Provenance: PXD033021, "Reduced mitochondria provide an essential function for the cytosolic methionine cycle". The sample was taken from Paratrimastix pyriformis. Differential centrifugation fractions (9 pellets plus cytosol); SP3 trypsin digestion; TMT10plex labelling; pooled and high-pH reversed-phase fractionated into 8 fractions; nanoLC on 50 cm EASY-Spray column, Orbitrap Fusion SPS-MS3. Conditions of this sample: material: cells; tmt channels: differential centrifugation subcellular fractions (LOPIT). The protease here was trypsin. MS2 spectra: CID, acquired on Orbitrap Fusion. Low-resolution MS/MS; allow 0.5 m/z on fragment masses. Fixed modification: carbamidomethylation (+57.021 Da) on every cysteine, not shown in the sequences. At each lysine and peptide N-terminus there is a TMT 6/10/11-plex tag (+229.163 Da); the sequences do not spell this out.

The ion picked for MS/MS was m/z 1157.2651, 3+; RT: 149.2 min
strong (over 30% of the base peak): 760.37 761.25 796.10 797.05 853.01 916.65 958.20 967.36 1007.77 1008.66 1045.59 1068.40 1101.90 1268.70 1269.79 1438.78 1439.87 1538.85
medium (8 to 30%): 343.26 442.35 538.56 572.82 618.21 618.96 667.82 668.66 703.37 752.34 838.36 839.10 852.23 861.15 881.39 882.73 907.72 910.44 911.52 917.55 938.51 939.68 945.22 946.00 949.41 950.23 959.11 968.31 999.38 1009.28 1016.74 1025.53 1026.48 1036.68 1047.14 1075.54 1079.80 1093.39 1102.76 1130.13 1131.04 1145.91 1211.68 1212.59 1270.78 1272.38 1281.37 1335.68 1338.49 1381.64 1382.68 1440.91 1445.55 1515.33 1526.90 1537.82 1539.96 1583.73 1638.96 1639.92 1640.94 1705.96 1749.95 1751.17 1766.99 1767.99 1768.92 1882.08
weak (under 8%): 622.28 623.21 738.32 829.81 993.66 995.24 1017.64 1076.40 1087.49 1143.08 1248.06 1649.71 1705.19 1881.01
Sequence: IVPVNEGHCVANAIQTVGLGGEDLTNYLMR, probability 0.99
Mods: only the fixed ones
Formula: C147[13C]4H246N41[15N]O47S2
Monoisotopic mass: 3468.7696 Da
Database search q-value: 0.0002
Protein match: Actin (PAPYR_2869, A0ABQ8UP96)
Location: 150-179
Measured neutral mass: 3468.773 Da
Peak annotations:
343.26	b1
442.35	b2
538.56	b8^2+
703.37	b11^2+
760.37	b12^2+
796.10	b13^2+
907.72	b15-H2O^2+
910.44	y7
911.52	y7 iso1
916.65	b15^2+
938.51	b7
958.20	b16-H2O^2+
967.36	b16^2+
1007.77	b17-H2O^2+
1016.74	b17^2+
1025.53	y8
1068.40	y20^2+
1075.54	b8
1076.40	b8 iso1
1101.90	b19^2+
1130.13	b20^2+
1211.68	y10
1268.70	y11
1269.79	y11 iso1
1381.64	y12
1438.78	y13
1439.87	y13 iso1
1537.82	y14
1638.96	y15
1639.92	y15 iso1
1766.99	y16
1767.99	y16 iso1